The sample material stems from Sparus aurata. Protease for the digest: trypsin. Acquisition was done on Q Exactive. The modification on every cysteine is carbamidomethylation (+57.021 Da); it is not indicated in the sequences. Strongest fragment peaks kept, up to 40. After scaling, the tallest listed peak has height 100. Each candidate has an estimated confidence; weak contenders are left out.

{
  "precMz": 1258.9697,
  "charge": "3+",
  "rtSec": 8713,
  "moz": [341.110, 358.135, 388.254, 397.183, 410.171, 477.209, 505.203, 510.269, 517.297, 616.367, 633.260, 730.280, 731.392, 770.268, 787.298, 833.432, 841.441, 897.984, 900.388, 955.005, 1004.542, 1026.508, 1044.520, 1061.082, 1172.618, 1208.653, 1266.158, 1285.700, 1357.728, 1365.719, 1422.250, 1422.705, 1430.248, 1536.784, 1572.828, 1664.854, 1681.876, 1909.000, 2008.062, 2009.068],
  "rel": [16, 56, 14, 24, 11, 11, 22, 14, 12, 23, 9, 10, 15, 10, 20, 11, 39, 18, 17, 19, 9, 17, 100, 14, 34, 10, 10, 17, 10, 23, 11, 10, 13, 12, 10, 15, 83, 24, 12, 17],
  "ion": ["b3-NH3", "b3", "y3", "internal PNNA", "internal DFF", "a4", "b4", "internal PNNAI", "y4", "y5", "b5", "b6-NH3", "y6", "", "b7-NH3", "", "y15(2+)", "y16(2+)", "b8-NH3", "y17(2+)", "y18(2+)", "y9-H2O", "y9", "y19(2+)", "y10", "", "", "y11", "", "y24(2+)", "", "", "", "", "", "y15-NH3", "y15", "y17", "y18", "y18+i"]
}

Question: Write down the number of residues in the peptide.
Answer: Number of residues: 33.

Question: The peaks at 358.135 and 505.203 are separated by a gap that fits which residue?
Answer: Between the peaks lies a gap of 147.068, matching phenylalanine (F), for which the residue mass is 147.068.

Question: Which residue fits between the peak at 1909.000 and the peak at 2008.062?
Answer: The spacing comes out at 99.062. That corresponds to valine (V), residue mass 99.068.

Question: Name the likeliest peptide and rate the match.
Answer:
#1 NQDFQNGLQSLDFFLVNLPNNAIKPTDDVEQIK - 0.99

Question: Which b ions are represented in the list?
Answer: b3, b4 and b5.